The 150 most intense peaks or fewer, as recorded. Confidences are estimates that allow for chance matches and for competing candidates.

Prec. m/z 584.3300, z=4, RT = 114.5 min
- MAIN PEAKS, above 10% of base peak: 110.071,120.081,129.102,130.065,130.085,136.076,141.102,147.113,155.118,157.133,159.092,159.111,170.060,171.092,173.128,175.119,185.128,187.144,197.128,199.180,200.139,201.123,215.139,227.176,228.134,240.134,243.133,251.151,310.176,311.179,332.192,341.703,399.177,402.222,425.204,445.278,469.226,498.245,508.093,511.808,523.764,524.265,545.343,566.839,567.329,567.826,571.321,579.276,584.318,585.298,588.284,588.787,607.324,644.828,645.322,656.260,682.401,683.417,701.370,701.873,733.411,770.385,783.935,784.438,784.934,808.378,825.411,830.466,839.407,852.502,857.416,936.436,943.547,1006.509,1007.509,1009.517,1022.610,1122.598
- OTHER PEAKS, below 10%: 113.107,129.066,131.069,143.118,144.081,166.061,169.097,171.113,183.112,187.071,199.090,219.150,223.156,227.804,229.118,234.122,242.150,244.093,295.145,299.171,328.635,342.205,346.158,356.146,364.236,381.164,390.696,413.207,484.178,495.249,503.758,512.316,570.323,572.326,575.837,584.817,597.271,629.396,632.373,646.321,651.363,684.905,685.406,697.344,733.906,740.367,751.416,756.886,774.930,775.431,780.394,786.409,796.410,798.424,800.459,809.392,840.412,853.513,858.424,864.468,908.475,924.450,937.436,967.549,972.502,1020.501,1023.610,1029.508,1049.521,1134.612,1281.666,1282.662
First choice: ILHDGAYSLTLQGLGIHSLGLR [99%]
Error: +2.3 ppm
Share of listed intensity explained: 22%
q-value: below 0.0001
Residues the ladder does not order: G5-A6, L9-T10, G13-L14, G15-I16, S18-L21
Fragment annotation: 110.071 [H immonium] | 136.076 [Y immonium] | 175.119 [y_1] | 199.180 [a_2] | 227.176 [b_2] | 228.134 [y_6^3] | 240.134 [b_4^2] | 244.093 [int. DGA] | 299.171 [int. LQG] | 341.703 [y_6^2] | 342.205 [y_6^2 M+1] | 364.236 [b_3] | 511.808 [y_10^2] | 545.343 [y_5] | 566.839 [y_11-H2O^2] | 567.329 [y_11-NH3^2] | 567.826 [y_11-NH3^2 M+1] | 575.837 [y_11^2] | 607.324 [b_6] | 632.373 [y_12^2] | 682.401 [y_6] | 770.385 [b_7] | 839.407 [b_8-H2O] | 840.412 [b_8-H2O M+1] | 852.502 [y_8] | 853.513 [y_8 M+1] | 857.416 [b_8] | 858.424 [b_8 M+1] | 1022.610 [y_10] | 1023.610 [y_10 M+1]

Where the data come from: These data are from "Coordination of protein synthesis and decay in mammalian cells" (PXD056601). The biological material was derived from Mus musculus. Digestion was done with trypsin. Setup: Orbitrap Exploris 480, HCD.